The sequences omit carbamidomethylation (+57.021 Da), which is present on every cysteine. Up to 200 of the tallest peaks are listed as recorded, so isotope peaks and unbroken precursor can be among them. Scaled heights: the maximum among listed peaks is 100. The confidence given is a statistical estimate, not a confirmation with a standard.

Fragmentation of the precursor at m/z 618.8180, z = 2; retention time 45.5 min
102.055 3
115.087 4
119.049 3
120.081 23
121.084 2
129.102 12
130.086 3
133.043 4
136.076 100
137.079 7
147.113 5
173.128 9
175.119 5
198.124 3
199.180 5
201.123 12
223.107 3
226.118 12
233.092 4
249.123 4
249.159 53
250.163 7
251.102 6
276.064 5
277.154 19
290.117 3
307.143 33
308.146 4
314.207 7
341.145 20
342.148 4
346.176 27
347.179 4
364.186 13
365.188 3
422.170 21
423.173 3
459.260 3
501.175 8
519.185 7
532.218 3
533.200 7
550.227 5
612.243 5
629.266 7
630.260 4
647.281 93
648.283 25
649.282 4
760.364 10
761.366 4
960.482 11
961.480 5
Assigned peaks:
m/z 147.113: y1 +K
m/z 307.143: y2 +C
m/z 422.170: y3 +D
m/z 550.227: y4 +Q
m/z 647.281: y5 +P
m/z 760.364: y6 +L
m/z 960.482: y8 +SL
m/z 277.154: b2 +IY
m/z 364.186: b3 +S
m/z 129.102: y1-H2O
m/z 130.086: y1-NH3
m/z 290.117: y2-NH3
m/z 532.218: y4-H2O
m/z 533.200: y4-NH3
m/z 629.266: y5-H2O
m/z 630.260: y5-NH3
m/z 346.176: b3-H2O
m/z 459.260: b4-H2O
m/z 249.159: a2
m/z 173.128: internal SL-CO
m/z 198.124: internal PQ-CO
m/z 201.123: internal SL
m/z 223.107: internal YS-CO
m/z 226.118: internal PQ
m/z 233.092: internal YS-H2O
m/z 251.102: internal YS
m/z 276.064: internal DC
m/z 314.207: internal SLL
m/z 341.145: internal PQD
m/z 501.175: internal PQDC
m/z 133.043: immonium C(cam)
m/z 136.076: immonium Y
m/z 137.079: immonium Y+i
m/z 250.163: a2+i
m/z 308.146: y2+i
m/z 342.148: internal PQD+i
m/z 347.179: b3-H2O+i
m/z 365.188: b3+i
m/z 423.173: y3+i
m/z 648.283: y5+i
m/z 649.282: y5+2i
m/z 761.366: y6+i
m/z 961.480: y8+i
Candidates:
1. IYSLLPQDCK, probability 0.99
Mods: only the fixed ones | Calculated monoisotopic mass: 1235.6220 Da | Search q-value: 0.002 | Neutral mass: 1235.621 Da | Peptide ends: one end was not made by the enzyme | Residues whose order the peaks leave open: I1-Y2

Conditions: Sampled organism(s): Mus musculus. Citrated plasma diluted, heparin affinity chromatography, 2 M NaCl eluate adsorbed on StrataClean beads, on-bead trypsin digestion, yeast enolase spike; nanoLC C18 2 h gradient, Q Exactive top10 data-dependent acquisition, Top3 label-free quantification. The sample: strain: CD1; material: plasma; extract: heparin-bound fraction; health: normal pancreas. For digestion, trypsin was used. The mass spectrometer used for acquisition was Q Exactive.